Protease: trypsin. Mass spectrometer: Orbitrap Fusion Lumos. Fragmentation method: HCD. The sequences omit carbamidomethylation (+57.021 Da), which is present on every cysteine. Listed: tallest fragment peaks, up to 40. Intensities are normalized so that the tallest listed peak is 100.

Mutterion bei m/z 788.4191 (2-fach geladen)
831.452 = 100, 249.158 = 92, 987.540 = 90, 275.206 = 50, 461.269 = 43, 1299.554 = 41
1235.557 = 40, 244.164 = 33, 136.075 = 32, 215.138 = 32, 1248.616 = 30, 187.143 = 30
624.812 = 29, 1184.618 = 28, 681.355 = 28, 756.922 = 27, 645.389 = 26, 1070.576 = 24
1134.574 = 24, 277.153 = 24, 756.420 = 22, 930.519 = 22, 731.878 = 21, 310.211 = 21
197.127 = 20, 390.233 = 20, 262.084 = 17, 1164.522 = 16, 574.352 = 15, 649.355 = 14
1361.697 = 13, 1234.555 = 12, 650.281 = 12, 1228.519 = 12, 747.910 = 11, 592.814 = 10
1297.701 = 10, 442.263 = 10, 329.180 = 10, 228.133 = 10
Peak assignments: 187.143 -> a2 | 197.127 -> b2-H2O | 215.138 -> b2 | 228.133 -> int. LN | 262.084 -> int. NM(+15.99) | 275.206 -> y2 | 310.211 -> b3-H2O | 329.180 -> int. TLN | 390.233 -> y3 | 442.263 -> b4 | 461.269 -> y4 | 574.352 -> y5 | 592.814 -> y12-CH4SO++ | 624.812 -> y12++ | 645.389 -> y6 | 649.355 -> y13-CH4SO++ | 681.355 -> y13++ | 731.878 -> y14++ | 756.420 -> y7-H2O | 831.452 -> y8 | 930.519 -> y9 | 987.540 -> y10 | 1070.576 -> y11-CH4SO | 1134.574 -> y11 | 1184.618 -> y12-CH4SO | 1248.616 -> y12 | 1297.701 -> y13-CH4SO | 1361.697 -> y13
Best candidate: ITLNM(+15.99)GVGEAIADKK
Confidence: 99%
Elemental formula: C67H118N18O23S
Monoisotopic mass: 1574.8338 Da
Precursor mass error: -6.4 ppm
Share of listed intensity explained: 69%
Bond coverage: 12 of 14
Residues the ladder does not order: G8-E9